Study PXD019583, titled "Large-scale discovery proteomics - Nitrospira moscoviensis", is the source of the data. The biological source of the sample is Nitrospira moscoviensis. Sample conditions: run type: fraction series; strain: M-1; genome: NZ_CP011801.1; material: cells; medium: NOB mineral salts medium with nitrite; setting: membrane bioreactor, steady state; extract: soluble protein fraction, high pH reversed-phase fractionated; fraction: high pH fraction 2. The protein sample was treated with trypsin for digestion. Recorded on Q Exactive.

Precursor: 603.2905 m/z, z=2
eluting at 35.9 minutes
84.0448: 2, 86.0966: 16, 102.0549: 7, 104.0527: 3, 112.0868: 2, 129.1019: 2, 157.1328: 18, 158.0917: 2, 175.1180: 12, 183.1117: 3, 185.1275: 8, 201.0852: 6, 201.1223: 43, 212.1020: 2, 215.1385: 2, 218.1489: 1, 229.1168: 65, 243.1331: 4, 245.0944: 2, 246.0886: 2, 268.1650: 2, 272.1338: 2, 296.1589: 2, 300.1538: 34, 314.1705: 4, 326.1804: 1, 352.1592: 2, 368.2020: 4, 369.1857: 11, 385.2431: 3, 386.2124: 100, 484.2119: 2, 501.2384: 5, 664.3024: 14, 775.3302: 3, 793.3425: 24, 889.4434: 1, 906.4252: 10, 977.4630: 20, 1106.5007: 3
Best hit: VEAIEYDPNR (almost certain)
Modified residues: none; Calculated mass: 1204.5724 Da; Precursor mass error: -4.9 ppm; Share of listed intensity explained: 95%; Backbone bonds with an ion: 8 of 9; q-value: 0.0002; Protein: Large ribosomal subunit protein uL2 (rplB, A0A0K2GAK5); Location: 78-87; Precursor neutral mass: 1204.566 Da
Ions assigned:
175.1180,y1
386.2124,y3
501.2384,y4
664.3024,y5
793.3425,y6
906.4252,y7
977.4630,y8
1106.5007,y9
229.1168,b2
300.1538,b3
158.0917,y1-NH3
272.1338,y2-NH3
368.2020,y3-H2O
369.1857,y3-NH3
484.2119,y4-NH3
775.3302,y6-H2O
201.1223,a2
157.1328,AI-CO internal
185.1275,AI internal
201.0852,EA internal
212.1020,PN internal
215.1385,IE-CO internal
243.1331,IE internal
296.1589,EAI-H2O internal
314.1705,EAI internal
84.0448,immonium E-H2O
86.0966,immonium L/I
102.0549,immonium E
112.0868,immonium R-NH3